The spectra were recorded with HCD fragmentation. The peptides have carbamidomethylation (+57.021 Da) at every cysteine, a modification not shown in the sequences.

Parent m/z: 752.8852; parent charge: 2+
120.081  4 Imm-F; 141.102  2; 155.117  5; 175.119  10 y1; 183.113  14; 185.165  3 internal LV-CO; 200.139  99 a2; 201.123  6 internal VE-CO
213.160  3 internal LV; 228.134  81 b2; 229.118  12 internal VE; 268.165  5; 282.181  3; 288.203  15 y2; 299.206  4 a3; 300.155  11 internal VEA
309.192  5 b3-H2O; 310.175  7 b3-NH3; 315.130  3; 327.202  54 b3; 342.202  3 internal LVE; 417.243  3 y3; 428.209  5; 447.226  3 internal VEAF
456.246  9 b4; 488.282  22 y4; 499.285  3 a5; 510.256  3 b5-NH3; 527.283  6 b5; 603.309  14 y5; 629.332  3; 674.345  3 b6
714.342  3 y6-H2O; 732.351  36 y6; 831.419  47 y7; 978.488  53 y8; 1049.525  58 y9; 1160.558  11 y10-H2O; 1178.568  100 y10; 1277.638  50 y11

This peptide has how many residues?
13 residues in total.

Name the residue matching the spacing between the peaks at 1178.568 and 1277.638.
The separation is 99.070, consistent with valine (V) at residue mass 99.068.

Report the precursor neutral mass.
Multiplying (m/z − 1.00728) by 2 gives a neutral mass of 1503.756 Da.

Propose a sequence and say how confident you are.
NLVEAFVEDAELR [near certain, 99%]

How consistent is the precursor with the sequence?
The theoretical value, m/z 752.8857, yields a relative error of -0.7 ppm.